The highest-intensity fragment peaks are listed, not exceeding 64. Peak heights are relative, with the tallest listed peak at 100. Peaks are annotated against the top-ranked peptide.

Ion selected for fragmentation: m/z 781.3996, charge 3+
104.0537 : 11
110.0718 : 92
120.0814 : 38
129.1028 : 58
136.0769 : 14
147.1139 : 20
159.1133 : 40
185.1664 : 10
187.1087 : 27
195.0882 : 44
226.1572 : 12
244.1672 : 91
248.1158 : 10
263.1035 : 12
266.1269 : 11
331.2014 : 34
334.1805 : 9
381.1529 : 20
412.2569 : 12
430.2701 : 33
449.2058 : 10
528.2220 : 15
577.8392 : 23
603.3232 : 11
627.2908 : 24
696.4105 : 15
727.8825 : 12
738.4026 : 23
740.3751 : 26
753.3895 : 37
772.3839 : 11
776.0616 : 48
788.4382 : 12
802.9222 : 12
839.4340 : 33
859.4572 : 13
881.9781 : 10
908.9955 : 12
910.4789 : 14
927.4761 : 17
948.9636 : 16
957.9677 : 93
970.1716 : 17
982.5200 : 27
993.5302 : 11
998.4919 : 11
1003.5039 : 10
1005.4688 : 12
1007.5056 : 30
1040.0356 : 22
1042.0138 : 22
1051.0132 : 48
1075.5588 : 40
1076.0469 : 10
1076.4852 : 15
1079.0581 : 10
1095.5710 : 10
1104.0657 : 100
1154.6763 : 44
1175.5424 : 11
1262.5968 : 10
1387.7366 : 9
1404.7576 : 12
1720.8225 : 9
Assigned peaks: 104.05 = imm M; 110.07 = imm H; 120.08 = imm F; 129.10 = y1-H2O; 136.08 = imm Y; 147.11 = y1; 159.11 = a2; 187.11 = b2; 334.18 = b3; 449.21 = b4; 577.84 = y10^2+; 696.41 = y6; 738.40 = y13^2+; 881.98 = y16^2+; 1154.68 = y10; 1387.74 = y12-NH3; 1404.76 = y12
Sequence: SVFDMSTVASYPYVVHAVNKK
Conf.: 0.90
Modified residues: none; Precursor mass error: -0.3 ppm; Bonds covered: 9 of 20; Protein's organism: Acididesulfobacillus acetoxydans; Observed mass: 2341.177 Da; Stretches of unproven order: S1-V2, S6-V8, S10-Y11, P12-V15, H16-K20
Probable co-eluting peptide: HGADFVLVAPNRIDYMDVSPK, 3+, precursor 782.07. Ions: 195.09 = b2; 244.17 = y2; 266.13 = b3; 331.20 = y3; 381.15 = b4; 430.27 = y4; 528.22 = b5; 627.29 = b6; 740.38 = b7; 910.48 = b9

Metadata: Material from Acididesulfobacillus acetoxydans was analysed. The sample: strain: DSM 29876; material: cells; medium: anoxic basal medium with glycerol and yeast extract; time: mid-exponential phase; treatment: nitrate as electron acceptor (20 mM nitrate). Proteolysis: trypsin. Precursors were fragmented using HCD; instrument: Orbitrap Exploris 480.